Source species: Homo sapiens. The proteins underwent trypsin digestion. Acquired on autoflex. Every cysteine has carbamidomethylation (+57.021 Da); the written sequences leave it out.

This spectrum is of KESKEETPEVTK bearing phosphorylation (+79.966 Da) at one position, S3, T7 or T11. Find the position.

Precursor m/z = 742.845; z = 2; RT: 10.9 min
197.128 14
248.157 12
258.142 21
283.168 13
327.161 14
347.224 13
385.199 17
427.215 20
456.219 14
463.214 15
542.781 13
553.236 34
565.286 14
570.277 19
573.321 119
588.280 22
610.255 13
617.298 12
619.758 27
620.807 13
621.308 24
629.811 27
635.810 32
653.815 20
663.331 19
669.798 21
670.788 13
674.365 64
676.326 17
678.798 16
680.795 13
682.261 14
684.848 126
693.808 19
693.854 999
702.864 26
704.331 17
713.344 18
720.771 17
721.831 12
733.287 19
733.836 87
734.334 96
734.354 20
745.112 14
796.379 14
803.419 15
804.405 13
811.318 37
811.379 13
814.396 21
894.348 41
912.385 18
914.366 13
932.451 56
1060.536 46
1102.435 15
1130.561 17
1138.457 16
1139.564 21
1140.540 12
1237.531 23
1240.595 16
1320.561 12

The modification resides on S3; written in full, KES(+79.97)KEETPEVTK. Localization to S3 is in line with y6 at 674.365, y8 at 932.451 and y9 at 1060.536; localization to T7 is not. The observation of y5 at 573.321, y6 at 674.365 and y8 at 932.451 is consistent with S3 and inconsistent with T11.

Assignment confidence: firm
Matched peaks: parent-98(2+) 693.854; y5 573.321; parent-17(2+) 734.334; parent-18(2+) 733.836; y6 674.365; y8 932.451; y9 1060.536; b7-18 894.348; b6 811.318; b4 553.236; y11-98(2+) 629.811; b10 1237.531; b2 258.142; b10-98 1139.564; b11(2+) 669.798; b7-98 814.396; int(TPEV) 427.215; b10-98(2+) 570.277; b7 912.385; b6-98 713.344; b11-98 1240.595; b9 1138.457; y11(2+) 678.798; y7 803.419; b8-98(2+) 456.219; b3-98 327.161; y10-98(2+) 565.286; b11-98(2+) 620.807; y3 347.224; b10-18(2+) 610.255; b11-18 1320.561; y2 248.157